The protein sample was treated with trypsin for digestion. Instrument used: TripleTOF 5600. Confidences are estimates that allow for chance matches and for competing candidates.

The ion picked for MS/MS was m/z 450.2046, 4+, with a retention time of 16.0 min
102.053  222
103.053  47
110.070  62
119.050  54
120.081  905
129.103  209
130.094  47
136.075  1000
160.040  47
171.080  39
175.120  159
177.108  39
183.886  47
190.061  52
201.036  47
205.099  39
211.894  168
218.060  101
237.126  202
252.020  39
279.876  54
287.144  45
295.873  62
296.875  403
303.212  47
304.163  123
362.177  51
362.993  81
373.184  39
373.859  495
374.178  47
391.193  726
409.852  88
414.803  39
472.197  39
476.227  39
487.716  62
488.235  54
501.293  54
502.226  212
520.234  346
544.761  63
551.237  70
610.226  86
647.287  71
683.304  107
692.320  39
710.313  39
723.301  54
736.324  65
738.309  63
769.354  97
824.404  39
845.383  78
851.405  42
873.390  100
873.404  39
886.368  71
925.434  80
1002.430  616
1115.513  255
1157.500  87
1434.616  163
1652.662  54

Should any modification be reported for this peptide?
No, none.

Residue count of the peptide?
15 residues.

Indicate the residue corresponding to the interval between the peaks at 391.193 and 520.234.
Here the gap is 129.041, a match for glutamate (E) with its residue mass of 129.043.

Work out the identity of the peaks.
175.120	y1 +R
304.163	y2 +E
391.193	y3 +S
520.234	y4 +E
683.304	y5 +Y
925.434	y7 +EI
736.324	b7
873.390	b8 +H
1002.430	b9 +E
1115.513	b10 +I
373.184	y3-H2O
502.226	y4-H2O
237.126	a2
110.070	imm. H
136.075	imm. Y

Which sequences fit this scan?
TYKGGNDHEIYESER 99%

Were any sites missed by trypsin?
Missed cleavages: 1; C-terminal to K3.

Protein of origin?
Phosphomannomutase (E6C27_scaffold17G001050, A0A5A7VCS0), residues 223 to 237.

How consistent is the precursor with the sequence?
The m/z calculates to 450.2064, so the error is -4.0 ppm.

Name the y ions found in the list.
y1, y2, y3, y4, y5 and y7.